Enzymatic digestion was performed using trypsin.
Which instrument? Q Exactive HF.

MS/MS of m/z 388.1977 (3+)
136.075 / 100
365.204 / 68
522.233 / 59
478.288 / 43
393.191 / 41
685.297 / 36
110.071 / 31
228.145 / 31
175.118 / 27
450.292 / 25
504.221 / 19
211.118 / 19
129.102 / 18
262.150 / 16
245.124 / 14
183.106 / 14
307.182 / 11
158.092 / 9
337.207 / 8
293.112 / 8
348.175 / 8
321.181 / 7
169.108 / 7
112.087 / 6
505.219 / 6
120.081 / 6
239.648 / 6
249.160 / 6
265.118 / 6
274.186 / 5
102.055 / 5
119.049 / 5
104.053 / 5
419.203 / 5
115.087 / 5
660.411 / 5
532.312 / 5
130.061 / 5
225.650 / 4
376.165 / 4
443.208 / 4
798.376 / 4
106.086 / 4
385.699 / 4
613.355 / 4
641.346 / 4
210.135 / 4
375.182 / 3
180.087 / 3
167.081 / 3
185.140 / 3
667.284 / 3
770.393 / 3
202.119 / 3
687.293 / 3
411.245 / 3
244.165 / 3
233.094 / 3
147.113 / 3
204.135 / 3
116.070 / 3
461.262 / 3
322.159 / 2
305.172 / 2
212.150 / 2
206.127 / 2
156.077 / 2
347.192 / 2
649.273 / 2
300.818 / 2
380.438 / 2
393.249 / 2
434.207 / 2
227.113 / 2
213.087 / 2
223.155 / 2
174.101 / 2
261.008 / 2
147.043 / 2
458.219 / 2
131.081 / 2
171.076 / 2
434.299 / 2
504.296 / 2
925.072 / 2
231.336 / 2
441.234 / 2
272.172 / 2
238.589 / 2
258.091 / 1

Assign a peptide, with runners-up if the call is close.
1) ARHLYEMSR [0.99]

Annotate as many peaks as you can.
E immonium 102.055
M immonium 104.053
H immonium 110.071
R-17 immonium 112.087
Y immonium 136.075
y1-17 158.092
b3-18(2+) 174.101
y1 175.118
b3(2+) 183.106
b2-18 210.135
b2-17 211.118
b2 228.145
b4(2+) 239.648
y2-17 245.124
y2 262.150
internal YE-28 265.118
internal YE 293.112
b5(2+) 321.181
a3 337.207
b3-18 347.192
b3-17 348.175
b3 365.204
y3-18 375.182
y3-17 376.165
b6(2+) 385.699
y3 393.191
a4 450.292
b4-17 461.262
b4 478.288
y4-18 504.221
y4 522.233
a5 613.355
b5 641.346
y5-18 667.284
y5 685.297
b6 770.393
y6 798.376

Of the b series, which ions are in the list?
b2, b3, b4, b5 and b6.

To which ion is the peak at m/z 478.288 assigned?
That peak, m/z 478.288, is b4: the first 4 residues (ARHL), charge 1+.

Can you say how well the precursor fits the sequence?
Computed m/z 388.1977, giving 0.0 ppm error.

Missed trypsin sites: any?
1, namely after R2.